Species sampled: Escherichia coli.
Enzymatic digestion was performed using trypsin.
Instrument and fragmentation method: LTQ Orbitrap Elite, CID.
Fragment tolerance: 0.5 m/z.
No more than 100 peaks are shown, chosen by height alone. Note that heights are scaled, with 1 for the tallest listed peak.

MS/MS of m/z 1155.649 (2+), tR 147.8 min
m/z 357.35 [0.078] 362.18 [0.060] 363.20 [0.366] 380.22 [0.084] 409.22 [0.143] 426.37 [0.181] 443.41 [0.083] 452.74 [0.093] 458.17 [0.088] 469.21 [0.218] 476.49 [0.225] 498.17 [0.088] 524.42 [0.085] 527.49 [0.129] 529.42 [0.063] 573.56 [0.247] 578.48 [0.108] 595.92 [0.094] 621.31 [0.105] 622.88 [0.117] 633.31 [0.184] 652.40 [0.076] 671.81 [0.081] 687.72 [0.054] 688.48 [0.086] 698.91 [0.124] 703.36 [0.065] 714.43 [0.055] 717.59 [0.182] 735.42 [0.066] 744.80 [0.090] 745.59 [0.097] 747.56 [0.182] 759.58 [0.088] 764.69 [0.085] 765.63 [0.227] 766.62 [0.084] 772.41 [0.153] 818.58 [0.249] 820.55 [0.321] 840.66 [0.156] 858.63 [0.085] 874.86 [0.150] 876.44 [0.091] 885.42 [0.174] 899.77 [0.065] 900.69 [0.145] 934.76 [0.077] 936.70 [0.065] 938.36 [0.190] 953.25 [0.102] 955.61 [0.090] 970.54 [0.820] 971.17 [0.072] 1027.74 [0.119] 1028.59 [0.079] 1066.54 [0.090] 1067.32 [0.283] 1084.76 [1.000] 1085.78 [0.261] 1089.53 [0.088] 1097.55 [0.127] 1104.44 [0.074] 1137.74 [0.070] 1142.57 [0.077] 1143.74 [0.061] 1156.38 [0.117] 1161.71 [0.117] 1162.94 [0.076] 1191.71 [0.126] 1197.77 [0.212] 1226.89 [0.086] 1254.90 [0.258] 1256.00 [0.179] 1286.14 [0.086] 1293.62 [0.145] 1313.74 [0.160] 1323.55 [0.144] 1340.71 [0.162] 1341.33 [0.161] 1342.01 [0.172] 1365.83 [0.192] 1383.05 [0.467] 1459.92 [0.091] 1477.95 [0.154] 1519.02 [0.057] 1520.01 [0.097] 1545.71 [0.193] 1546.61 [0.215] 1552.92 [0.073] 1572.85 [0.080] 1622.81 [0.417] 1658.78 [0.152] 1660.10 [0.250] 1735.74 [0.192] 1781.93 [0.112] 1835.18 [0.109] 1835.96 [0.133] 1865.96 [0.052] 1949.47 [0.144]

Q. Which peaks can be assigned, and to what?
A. 363.20 = y3; 409.22 = b4; 476.49 = y4; 524.42 = b5; 652.40 = b6; 688.48 = y6; 747.56 = b7-H2O; 759.58 = y7; 765.63 = b7; 766.62 = b7 13C; 900.69 = a8; 970.54 = y10; 1084.76 = y11; 1197.77 = y12; 1226.89 = b11; 1254.90 = y13; 1256.00 = y13 13C; 1340.71 = b12; 1365.83 = y14-NH3; 1383.05 = y14; 1477.95 = b14-NH3; 1545.71 = y15; 1546.61 = y15 13C; 1622.81 = b16; 1658.78 = y16; 1835.18 = b18

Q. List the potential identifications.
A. (pyro)-QALLDKIYQGLNPGGALVLSEK, confident

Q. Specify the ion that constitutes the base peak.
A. Peak m/z 1084.76 -> y11: the last 11 residues (NPGGALVLSEK), charge 1+.